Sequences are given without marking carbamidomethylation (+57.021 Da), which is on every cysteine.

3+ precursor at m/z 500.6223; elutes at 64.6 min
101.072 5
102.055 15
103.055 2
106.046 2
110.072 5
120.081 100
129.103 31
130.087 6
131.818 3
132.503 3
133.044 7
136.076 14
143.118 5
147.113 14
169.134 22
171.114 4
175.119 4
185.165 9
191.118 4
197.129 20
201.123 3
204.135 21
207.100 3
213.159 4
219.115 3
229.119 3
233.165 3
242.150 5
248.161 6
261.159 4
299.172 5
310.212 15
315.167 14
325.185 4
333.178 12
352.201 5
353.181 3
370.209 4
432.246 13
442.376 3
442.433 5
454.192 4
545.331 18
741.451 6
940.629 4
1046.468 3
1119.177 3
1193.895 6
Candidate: LGIQAFEPVLVEGK (99%)
Elemental formula: C70H114N16O20; Precursor error: +3.7 ppm; Intensity explained: 79%; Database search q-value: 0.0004; Neutral mass: 1498.845 Da
Assignments: {"147.113": "y1", "204.135": "y2", "333.178": "y3", "432.246": "y4", "545.331": "y5", "741.451": "y7", "171.114": "b2", "129.103": "y1-H2O", "130.087": "y1-NH3", "315.167": "y3-H2O", "143.118": "a2", "169.134": "int(PV-CO)", "185.165": "int(VL-CO)", "191.118": "int(AF-CO)", "197.129": "int(PV)", "201.123": "int(VE-CO)", "213.159": "int(VL)", "219.115": "int(AF)", "229.119": "int(VE)", "242.150": "int(IQ)", "299.172": "int(GIQ)", "310.212": "int(PVL)", "370.209": "int(GIQA)", "101.072": "Q immonium", "102.055": "E immonium", "120.081": "F immonium"}

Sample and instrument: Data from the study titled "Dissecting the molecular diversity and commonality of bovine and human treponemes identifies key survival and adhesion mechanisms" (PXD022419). The sample was digested using trypsin. For these measurements the instrument was Q Exactive.